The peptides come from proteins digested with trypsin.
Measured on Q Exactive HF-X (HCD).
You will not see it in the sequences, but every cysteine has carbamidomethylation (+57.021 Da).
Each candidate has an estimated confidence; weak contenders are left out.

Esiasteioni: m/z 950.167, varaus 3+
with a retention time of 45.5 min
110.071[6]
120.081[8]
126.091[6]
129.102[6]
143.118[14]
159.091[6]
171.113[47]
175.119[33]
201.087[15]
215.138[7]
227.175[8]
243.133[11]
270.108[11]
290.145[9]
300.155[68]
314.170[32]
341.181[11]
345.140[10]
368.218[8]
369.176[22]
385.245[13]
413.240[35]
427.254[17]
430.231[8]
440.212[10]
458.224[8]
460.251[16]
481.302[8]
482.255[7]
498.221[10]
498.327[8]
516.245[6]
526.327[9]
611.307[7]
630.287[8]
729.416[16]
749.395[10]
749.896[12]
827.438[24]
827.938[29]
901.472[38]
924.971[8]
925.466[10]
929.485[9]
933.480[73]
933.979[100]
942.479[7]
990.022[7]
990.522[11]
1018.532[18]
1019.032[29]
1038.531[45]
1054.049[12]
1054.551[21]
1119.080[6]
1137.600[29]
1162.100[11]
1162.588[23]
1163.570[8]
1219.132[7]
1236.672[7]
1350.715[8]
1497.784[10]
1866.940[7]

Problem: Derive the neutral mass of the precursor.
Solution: 2847.479 Da = 3 × (m/z − 1.00728).

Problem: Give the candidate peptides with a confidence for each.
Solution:
#1 VAELLSEAGLPDGVFNVVHGDK[+42.0106]VAVDR, probability 99%

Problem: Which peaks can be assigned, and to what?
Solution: y1 at 175.119, y2 at 290.145, y4 at 460.251, y8 at 901.472, y9 at 1038.531, y10 at 1137.600, y11 at 1236.672, y12 at 1350.715, y13 at 1497.784, y13++ at 749.395, y15++ at 827.438, y17++ at 933.480, y18++ at 990.022, y19++ at 1018.532, y20++ at 1054.049, b2 at 171.113, b3 at 300.155, b4 at 413.240, b5 at 526.327, y17-NH3++ at 924.971, a2 at 143.118, a4 at 385.245, a5 at 498.327, AE internal at 201.087, EL-CO internal at 215.138, LL internal at 227.175, EL internal at 243.133, PDG internal at 270.108, AEL internal at 314.170, SEAG internal at 345.140, PDGV internal at 369.176, AELL internal at 427.254, PDGVF internal at 516.245, PDGVFN internal at 630.287, imm H at 110.071, imm F at 120.081, imm K(ac)-NH3 at 126.091, y13++ isotope at 749.896, y15++ isotope at 827.938, y17-NH3++ isotope at 925.466, y17++ isotope at 933.979, y18++ isotope at 990.522, y19++ isotope at 1019.032, y20++ isotope at 1054.551

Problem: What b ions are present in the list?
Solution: b2, b3, b4 and b5.

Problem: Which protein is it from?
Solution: methylmalonate-semialdehyde dehydrogenase (CoA acylating) (msdA, Q9L1J1), residues 186 to 212.

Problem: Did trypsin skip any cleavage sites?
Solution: No missed cleavages.